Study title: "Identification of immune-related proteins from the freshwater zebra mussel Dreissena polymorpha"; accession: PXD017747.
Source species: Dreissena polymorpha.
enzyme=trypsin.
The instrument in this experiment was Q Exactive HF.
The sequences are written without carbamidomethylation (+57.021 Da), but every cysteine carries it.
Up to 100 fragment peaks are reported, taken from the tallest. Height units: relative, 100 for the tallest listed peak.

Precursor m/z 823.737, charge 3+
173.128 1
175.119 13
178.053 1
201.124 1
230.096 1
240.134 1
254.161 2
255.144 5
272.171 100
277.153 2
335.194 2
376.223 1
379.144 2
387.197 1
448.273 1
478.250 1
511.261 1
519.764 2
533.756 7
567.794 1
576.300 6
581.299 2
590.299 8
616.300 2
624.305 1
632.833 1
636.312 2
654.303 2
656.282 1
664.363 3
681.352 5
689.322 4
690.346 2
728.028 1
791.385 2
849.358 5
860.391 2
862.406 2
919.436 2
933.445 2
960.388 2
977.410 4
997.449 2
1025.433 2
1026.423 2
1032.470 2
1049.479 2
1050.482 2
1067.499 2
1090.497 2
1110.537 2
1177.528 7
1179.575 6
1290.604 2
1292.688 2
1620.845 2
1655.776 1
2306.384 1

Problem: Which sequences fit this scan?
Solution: GTTEKHHAGFLISLQCGGSTDPR (confident, 99%)

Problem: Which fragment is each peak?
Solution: IS-CO internal (173.128) | y(1)+ (175.119) | IS internal (201.124) | y(2)-H2O+ (254.161) | y(2)-NH3+ (255.144) | y(2)+ (272.171) | y(3)+ (387.197) | b(10)++ (533.756) | b(11)-H2O++ (581.299) | b(11)++ (590.299) | b(6)-H2O+ (636.312) | b(13)-H2O++ (681.352) | y(7)+ (689.322) | b(13)++ (690.346) | b(7)+ (791.385) | y(8)+ (849.358) | b(8)+ (862.406) | b(9)+ (919.436) | y(9)-NH3+ (960.388) | y(9)+ (977.410) | b(10)-NH3+ (1049.479) | y(10)+ (1090.497) | y(11)+ (1177.528) | b(11)+ (1179.575) | y(12)+ (1290.604) | b(12)+ (1292.688) | b(15)+ (1620.845)

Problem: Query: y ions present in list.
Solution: y1, y2, y3, y7, y8, y9, y10, y11 and y12.